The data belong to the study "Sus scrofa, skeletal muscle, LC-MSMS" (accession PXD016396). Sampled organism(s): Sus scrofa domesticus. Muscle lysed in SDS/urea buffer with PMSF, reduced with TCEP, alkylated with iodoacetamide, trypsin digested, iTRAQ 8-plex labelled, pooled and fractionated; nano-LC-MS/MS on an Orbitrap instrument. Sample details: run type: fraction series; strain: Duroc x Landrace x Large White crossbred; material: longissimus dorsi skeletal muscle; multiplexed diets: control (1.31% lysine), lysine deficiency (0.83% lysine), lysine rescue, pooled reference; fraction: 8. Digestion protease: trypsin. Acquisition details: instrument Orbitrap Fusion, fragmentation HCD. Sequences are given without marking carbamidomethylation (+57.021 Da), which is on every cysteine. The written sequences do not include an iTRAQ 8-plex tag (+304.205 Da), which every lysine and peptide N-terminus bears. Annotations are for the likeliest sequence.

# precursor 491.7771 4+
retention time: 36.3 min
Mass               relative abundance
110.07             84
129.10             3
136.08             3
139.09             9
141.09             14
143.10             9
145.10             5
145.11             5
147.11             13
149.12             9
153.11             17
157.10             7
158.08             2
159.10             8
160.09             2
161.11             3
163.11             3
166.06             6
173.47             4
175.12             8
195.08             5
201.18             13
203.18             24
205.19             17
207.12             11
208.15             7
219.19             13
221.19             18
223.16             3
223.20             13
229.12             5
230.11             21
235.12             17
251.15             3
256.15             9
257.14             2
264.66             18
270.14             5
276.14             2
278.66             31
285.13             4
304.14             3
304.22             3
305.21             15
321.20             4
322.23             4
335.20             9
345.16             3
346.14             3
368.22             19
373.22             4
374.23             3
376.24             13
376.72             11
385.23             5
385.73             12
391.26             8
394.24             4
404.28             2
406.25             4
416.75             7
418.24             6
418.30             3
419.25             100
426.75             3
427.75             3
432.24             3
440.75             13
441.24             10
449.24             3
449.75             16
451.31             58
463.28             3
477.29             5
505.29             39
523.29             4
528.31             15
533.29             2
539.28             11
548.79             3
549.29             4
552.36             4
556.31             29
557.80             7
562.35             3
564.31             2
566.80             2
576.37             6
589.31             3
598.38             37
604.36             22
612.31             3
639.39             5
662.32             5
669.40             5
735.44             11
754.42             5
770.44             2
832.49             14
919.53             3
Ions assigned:
y1 +K	451.31
y2 +F	598.38
y3 +H	735.44
y3++	368.22
y4 +P	832.49
y4++	416.75
y5 +S	919.53
b1 +N	419.25
b2 +H	556.31
b2++	278.66
b3 +L	669.40
b3++	335.20
b4 +T	770.44
b4++	385.73
b5++ +Q	449.75
b6++ +F	523.29
b7++ +S	566.80
y7-NH3++	589.31
b2-NH3	539.28
b2-NH3++	270.14
b4-H2O++	376.72
b5-H2O++	440.75
b5-NH3++	441.24
b7-H2O++	557.80
a1	391.26
a2	528.31
internal-TQ	230.11
internal-HL	251.15
internal-HF-CO	257.14
internal-QF	276.14
internal-HF	285.13
immonium H	110.07
Proposed peptide: NHLTQFSPHFK (high, 99%)
Mods: only the fixed ones | Calculated mass: 1963.0889 Da | Precursor mass error: -4.9 ppm | Backbone bonds with an ion: 10 of 10 | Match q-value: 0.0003